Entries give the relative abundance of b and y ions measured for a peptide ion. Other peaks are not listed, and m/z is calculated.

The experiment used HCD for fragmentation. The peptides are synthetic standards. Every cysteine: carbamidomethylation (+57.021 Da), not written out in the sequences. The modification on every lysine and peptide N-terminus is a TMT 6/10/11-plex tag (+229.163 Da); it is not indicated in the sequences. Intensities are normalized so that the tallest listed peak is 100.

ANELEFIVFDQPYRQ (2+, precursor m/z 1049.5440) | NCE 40
  [147.076:8] [y1]
  [301.207:56] [b1]
  [303.178:9] [y2]
  [415.250:47] [b2]
  [466.241:4] [y3]
  [544.293:100] [b3]
  [563.294:63] [y4]
  [657.377:36] [b4]
  [691.352:89] [y5]
  [786.419:86] [b5]
  [806.379:4] [y6]
  [933.488:54] [b6]
  [953.448:5] [y7]
  [1046.572:22] [b7]
  [1052.516:5] [y8]
  [1145.640:8] [b8]
  [1165.600:4] [y9]
  [1312.668:5] [y10]
  [1407.736:4] [b10]
  [1441.711:2] [y11]
  [1554.795:2] [y12]

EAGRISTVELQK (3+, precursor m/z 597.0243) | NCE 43
  [252.671:2] [y2++]
  [322.190:37] [b4++]
  [359.213:42] [b1]
  [376.276:100] [y1]
  [378.732:3] [b5++]
  [422.248:4] [b6++]
  [430.250:25] [b2]
  [472.772:12] [b7++]
  [504.334:69] [y2]
  [522.306:13] [b8++]
  [586.827:67] [b9++]
  [617.418:54] [y3]
  [643.372:18] [b4]
  [680.411:4] [y10++]
  [707.399:11] [b11++]
  [715.930:18] [y11++]
  [746.461:40] [y4]
  [756.457:3] [b5]
  [845.529:13] [y5]
  [944.536:5] [b7]
  [946.577:7] [y6]
  [1033.609:9] [y7]
  [1043.605:5] [b8]
  [1146.693:6] [y8]
  [1172.647:18] [b9]
  [1285.731:5] [b10]
  [1413.790:4] [b11]
  [1430.853:3] [y11]

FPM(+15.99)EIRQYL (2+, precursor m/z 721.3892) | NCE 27
  [132.102:1] [y1]
  [295.165:7] [y2]
  [377.239:100] [b1]
  [423.224:2] [y3]
  [474.291:2] [b2]
  [510.281:22] [b6++]
  [533.273:11] [y8++]
  [574.310:9] [b7++]
  [579.325:4] [y4]
  [621.327:3] [b3]
  [655.842:17] [b8++]
  [692.409:54] [y5]
  [750.369:33] [b4]
  [821.452:2] [y6]
  [863.453:5] [b5]
  [1065.540:38] [y8]

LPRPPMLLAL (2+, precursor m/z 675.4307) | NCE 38
  [132.102:14] [y1]
  [203.139:28] [y2]
  [316.223:3] [y3]
  [343.254:78] [b1]
  [461.281:19] [b6++]
  [517.823:66] [b7++]
  [574.365:100] [b8++]
  [609.883:81] [b9++]
  [754.453:26] [y7]
  [910.554:2] [y8]
  [921.554:7] [b6]
  [1007.607:93] [y9]
  [1034.638:18] [b7]
  [1147.722:9] [b8]
  [1218.759:4] [b9]

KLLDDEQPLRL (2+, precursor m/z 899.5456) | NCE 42
  [288.203:13] [y2]
  [498.340:30] [y4]
  [522.329:71] [b5++]
  [586.850:36] [b6++]
  [587.428:62] [b1]
  [626.398:46] [y5]
  [650.879:47] [b7++]
  [699.406:6] [b8++]
  [700.512:17] [b2]
  [755.441:100] [y6]
  [813.596:11] [b3]
  [833.998:5] [b10++]
  [870.468:67] [y7]
  [928.623:40] [b4]
  [985.495:14] [y8]
  [1043.650:47] [b5]
  [1098.579:15] [y9]
  [1172.693:15] [b6]
  [1211.663:12] [y10]
  [1300.751:18] [b7]

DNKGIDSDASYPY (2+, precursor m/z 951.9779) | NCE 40
  [182.081:3] [y1]
  [279.134:71] [y2]
  [345.197:17] [b1]
  [442.197:2] [y3]
  [459.240:5] [b2]
  [551.319:51] [b6++]
  [594.835:5] [b7++]
  [652.348:100] [b8++]
  [687.867:18] [b9++]
  [731.383:12] [b10++]
  [816.498:6] [b3]
  [873.519:6] [b4]
  [986.604:2] [b5]
  [1101.630:10] [b6]
  [1303.689:8] [b8]
  [1374.727:1] [b9]
  [1461.759:1] [b10]

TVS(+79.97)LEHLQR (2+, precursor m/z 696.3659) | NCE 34
  [175.119:93] [y1]
  [303.178:22] [y2]
  [331.218:67] [b1]
  [416.262:21] [y3]
  [430.286:41] [b2]
  [488.739:5] [b6++]
  [545.281:2] [b7++]
  [553.320:100] [y4]
  [682.363:19] [y5]
  [795.447:29] [y6]
  [839.411:8] [b5]
  [962.445:4] [y7]
  [976.470:2] [b6]
  [1217.613:3] [b8]

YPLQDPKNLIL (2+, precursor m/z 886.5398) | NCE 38
  [393.234:100] [b1]
  [490.286:6] [b2]
  [603.370:8] [b3]
  [650.887:6] [b7++]
  [690.427:3] [y10++]
  [707.908:24] [b8++]
  [731.429:8] [b4]
  [764.450:20] [b9++]
  [820.992:14] [b10++]
  [846.456:53] [b5]
  [926.624:62] [y6]
  [1041.651:5] [y7]
  [1169.709:3] [y8]
  [1282.793:1] [y9]
  [1379.846:14] [y10]

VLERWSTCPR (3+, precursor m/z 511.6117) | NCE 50
  [175.119:55] [y1]
  [272.172:36] [y2]
  [329.239:100] [b1]
  [364.237:16] [b4++]
  [432.202:14] [y3]
  [442.323:52] [b2]
  [457.276:3] [b5++]
  [481.735:1] [y7++]
  [500.793:5] [b6++]
  [533.250:19] [y4]
  [571.365:31] [b3]
  [602.798:1] [y9++]
  [620.282:36] [y5]
  [727.466:4] [b4]
  [806.361:19] [y6]